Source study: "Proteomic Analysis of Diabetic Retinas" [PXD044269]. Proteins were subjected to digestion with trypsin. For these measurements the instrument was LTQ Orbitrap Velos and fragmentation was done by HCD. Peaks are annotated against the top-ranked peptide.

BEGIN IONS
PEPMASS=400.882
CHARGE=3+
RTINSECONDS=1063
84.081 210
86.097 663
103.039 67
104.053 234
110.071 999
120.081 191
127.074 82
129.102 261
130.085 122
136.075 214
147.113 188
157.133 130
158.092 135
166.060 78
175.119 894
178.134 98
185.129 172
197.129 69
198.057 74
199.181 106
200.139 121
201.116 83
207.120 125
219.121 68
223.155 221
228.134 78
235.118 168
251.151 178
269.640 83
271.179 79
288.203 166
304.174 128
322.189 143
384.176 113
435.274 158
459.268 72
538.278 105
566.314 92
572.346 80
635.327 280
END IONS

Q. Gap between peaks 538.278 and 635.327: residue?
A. The observed gap, 97.049, agrees with the residue mass of proline (P), 97.053.

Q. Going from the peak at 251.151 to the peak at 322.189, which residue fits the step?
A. The gap is 71.038, which matches alanine (A), residue mass 71.037.

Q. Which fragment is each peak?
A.
m/z 175.119: y1
m/z 538.278: y4
m/z 269.640: y4^2
m/z 635.327: y5
m/z 251.151: b2
m/z 322.189: b3
m/z 435.274: b4
m/z 566.314: b5
m/z 158.092: y1-NH3
m/z 304.174: b3-H2O
m/z 223.155: a2
m/z 157.133: int. LA-CO
m/z 185.129: int. LA
m/z 235.118: int. PH
m/z 86.097: Imm-L/I
m/z 104.053: Imm-M
m/z 110.071: Imm-H

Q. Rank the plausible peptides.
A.
  HLALMPHPER	confident, 99%

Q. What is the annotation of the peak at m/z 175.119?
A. That peak, m/z 175.119, is y1: the last residue (R), charge 1+.

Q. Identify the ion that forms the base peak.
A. That peak, m/z 110.071, is Imm-H: the immonium ion of histidine.

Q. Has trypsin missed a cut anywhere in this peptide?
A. Missed cleavages: none.

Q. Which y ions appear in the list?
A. y1, y4 and y5.